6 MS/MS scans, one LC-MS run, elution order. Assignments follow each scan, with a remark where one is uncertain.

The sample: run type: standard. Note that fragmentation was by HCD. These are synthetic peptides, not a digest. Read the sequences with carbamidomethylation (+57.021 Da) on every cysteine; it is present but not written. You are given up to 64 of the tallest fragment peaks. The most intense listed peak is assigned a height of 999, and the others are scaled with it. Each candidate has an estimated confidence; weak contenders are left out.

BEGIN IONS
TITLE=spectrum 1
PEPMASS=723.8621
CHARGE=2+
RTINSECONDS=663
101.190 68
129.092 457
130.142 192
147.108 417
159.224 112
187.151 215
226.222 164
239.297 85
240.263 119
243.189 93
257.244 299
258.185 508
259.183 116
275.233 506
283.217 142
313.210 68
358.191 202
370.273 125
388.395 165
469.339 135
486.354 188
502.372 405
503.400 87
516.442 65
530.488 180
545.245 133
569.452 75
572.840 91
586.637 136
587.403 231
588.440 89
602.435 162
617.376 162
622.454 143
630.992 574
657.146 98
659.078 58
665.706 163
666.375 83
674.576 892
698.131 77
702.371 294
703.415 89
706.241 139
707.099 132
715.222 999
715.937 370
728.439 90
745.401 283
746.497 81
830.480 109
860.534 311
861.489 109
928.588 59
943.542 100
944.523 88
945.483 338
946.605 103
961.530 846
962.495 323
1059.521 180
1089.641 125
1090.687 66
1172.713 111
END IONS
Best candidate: VSGNKTDQDNIQK
Confidence: tentative
Next best: none close
What each peak is: nothing assigned

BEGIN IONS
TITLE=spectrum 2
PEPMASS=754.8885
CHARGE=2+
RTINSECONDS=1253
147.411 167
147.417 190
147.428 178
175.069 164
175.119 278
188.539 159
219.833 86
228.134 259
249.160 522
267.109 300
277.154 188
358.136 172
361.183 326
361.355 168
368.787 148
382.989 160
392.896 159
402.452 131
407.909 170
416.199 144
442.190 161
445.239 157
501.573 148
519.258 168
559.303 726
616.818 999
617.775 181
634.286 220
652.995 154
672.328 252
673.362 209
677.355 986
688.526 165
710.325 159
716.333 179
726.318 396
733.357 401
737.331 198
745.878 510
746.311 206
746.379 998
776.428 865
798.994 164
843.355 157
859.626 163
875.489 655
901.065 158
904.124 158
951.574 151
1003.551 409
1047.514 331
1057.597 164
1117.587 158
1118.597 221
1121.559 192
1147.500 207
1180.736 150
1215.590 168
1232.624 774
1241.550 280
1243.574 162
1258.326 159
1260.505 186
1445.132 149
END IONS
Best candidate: YIDNQVVSTKGER
Confidence: confident
Next best: none close
Monoisotopic mass: 1507.7631 Da; Explained intensity: 56%; Order not shown by the fragments: S8-K10, G11-E12
What each peak is: y1 (175.119), y3 (361.183), y6 (677.355), y7 (776.428), y8 (875.489), y9 (1003.551), y10 (1117.587), y10 2+ (559.303), y11 (1232.624), y11 2+ (616.818), y12 2+ (673.362), b2 (277.154), b5 (634.286), b6 (733.357), y11-NH3 (1215.590), b6-NH3 (716.333), a2 (249.160), precursor-H2O 2+ (745.878), precursor-NH3 2+ (746.379), internal-QV (228.134), internal-DNQ (358.136)

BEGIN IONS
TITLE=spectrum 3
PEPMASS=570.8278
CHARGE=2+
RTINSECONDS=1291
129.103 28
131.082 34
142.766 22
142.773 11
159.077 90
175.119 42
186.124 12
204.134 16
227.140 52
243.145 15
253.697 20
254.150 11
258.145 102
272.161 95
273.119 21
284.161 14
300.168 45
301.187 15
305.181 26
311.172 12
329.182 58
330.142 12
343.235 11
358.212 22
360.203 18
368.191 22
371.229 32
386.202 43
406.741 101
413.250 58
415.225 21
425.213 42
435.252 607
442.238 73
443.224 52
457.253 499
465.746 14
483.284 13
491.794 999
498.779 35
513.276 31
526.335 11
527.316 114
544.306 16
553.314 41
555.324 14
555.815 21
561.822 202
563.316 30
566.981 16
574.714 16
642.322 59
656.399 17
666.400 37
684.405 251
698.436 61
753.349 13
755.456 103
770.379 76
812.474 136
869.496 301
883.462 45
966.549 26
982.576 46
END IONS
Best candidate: SALGGGKLPGGAR
Confidence: confident
Next best: none close
Monoisotopic mass: 1139.6411 Da; Explained intensity: 81%; Order not shown by the fragments: K7-L8, G10-A12
What each peak is: y1 (175.119), y4 (360.203), y5 (457.253), y7 (698.436), y8 (755.456), y9 (812.474), y9 2+ (406.741), y10 (869.496), y10 2+ (435.252), y11 (982.576), y11 2+ (491.794), y12 2+ (527.316), b2 (159.077), b3 (272.161), b4 (329.182), b5 (386.202), b6 (443.224), b8 (684.405), y11-NH3 2+ (483.284), b3-H2O (254.150), b4-H2O (311.172), b5-H2O (368.191), b6-H2O (425.213), b7-H2O (553.314), b8-H2O (666.400), a2 (131.082), a4 (301.187), a5 (358.212), precursor-H2O 2+ (561.822), internal-GK (186.124), internal-GGK (243.145), internal-GGGK (300.168)

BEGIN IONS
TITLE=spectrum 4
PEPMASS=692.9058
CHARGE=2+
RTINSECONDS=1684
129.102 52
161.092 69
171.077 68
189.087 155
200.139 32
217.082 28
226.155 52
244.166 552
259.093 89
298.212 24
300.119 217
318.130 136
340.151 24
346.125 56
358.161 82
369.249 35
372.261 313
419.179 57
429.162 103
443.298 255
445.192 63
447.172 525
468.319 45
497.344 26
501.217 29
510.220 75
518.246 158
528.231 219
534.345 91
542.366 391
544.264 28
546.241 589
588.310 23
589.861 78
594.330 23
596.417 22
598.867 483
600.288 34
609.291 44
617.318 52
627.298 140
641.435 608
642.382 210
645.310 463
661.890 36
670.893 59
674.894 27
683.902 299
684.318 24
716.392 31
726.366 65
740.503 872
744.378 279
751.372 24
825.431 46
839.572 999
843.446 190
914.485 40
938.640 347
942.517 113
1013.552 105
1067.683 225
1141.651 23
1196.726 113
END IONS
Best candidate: TSEEVVVVVAKPK
Confidence: confident
Next best: none close
Monoisotopic mass: 1383.7973 Da; Explained intensity: 95%; Order not shown by the fragments: P12-K13
What each peak is: y2 (244.166), y3 (372.261), y4 (443.298), y5 (542.366), y6 (641.435), y7 (740.503), y8 (839.572), y9 (938.640), y10 (1067.683), y10 2+ (534.345), y11 (1196.726), y11 2+ (598.867), y12 2+ (642.382), b2 (189.087), b3 (318.130), b4 (447.172), b5 (546.241), b6 (645.310), b7 (744.378), b8 (843.446), b9 (942.517), b10 (1013.552), b11 (1141.651), y1-H2O (129.102), y2-H2O (226.155), y11-H2O 2+ (589.861), b2-H2O (171.077), b3-H2O (300.119), b4-H2O (429.162), b5-H2O (528.231), b6-H2O (627.298), b7-H2O (726.366), b8-H2O (825.431), a2 (161.092), a4 (419.179), a5 (518.246), a6 (617.318), precursor-H2O 2+ (683.902), internal-AK (200.139), internal-SE (217.082), internal-EE (259.093), internal-VVV (298.212), internal-EEV-H2O (340.151), internal-SEE (346.125), internal-EEV (358.161), internal-VVVA (369.249), internal-SEEV (445.192)

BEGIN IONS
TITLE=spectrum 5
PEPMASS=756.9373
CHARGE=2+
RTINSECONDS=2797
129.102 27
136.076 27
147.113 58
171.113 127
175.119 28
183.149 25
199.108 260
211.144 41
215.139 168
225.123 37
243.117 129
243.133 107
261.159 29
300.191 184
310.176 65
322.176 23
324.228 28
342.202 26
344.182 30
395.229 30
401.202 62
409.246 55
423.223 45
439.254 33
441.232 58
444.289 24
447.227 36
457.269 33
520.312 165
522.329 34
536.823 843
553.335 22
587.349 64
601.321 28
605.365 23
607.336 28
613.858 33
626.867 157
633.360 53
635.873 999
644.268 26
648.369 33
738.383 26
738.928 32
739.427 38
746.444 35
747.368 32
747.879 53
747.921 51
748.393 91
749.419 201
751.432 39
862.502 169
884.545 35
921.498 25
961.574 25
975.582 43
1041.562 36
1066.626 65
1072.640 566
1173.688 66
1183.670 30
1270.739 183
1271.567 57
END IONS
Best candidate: ELPTPLITQPLYK
Confidence: confident
Next best: none close
Monoisotopic mass: 1511.8599 Da; Explained intensity: 77%; Order not shown by the fragments: E1-L2, P10-L11
What each peak is: y1 (147.113), y2 (310.176), y4 (520.312), y5 (648.369), y6 (749.419), y7 (862.502), y8 (975.582), y9 (1072.640), y9 2+ (536.823), y10 (1173.688), y10 2+ (587.349), y11 (1270.739), y11 2+ (635.873), b2 (243.133), b4 (441.232), y1-H2O (129.102), y11-H2O 2+ (626.867), b2-H2O (225.123), b3-H2O (322.176), b4-H2O (423.223), b6-H2O (633.360), b7-H2O (746.444), a2 (215.139), internal-PT-CO (171.113), internal-LP-CO (183.149), internal-PT (199.108), internal-LP (211.144), internal-PLI (324.228), internal-LPTP (409.246), internal-PTPLI (522.329), internal-PLITQ (553.335), Imm-Y (136.076)

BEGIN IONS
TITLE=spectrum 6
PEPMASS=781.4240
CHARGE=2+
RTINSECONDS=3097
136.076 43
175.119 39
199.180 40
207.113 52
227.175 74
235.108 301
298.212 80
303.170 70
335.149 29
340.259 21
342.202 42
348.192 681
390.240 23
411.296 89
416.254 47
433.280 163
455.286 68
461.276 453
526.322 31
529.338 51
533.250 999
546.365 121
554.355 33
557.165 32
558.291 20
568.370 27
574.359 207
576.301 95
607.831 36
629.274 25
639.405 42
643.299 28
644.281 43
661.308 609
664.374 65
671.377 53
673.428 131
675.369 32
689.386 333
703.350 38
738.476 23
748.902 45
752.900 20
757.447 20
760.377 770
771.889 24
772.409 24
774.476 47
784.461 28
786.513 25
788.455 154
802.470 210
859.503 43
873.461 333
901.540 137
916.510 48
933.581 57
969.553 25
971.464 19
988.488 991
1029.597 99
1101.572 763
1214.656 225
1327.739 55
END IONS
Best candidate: YALLLDIVQPTCR
Confidence: confident
Next best: none close
Monoisotopic mass: 1560.8334 Da; Explained intensity: 87%; Order not shown by the fragments: Y1-A2, P10-T11
What each peak is: y1 (175.119), y2 (335.149), y4 (533.250), y5 (661.308), y6 (760.377), y7 (873.461), y8 (988.488), y9 (1101.572), y10 (1214.656), y10 2+ (607.831), y11 (1327.739), y11 2+ (664.374), b2 (235.108), b3 (348.192), b4 (461.276), b5 (574.359), b6 (689.386), b7 (802.470), b8 (901.540), b9 (1029.597), y5-H2O (643.299), y5-NH3 (644.281), y8-NH3 (971.464), b6-H2O (671.377), b7-H2O (784.461), a2 (207.113), a4 (433.280), a5 (546.365), a7 (774.476), internal-LL-CO (199.180), internal-LL (227.175), internal-ALL (298.212), internal-LLL (340.259), internal-LLD (342.202), internal-ALLL (411.296), internal-LLLD (455.286), Imm-Y (136.076)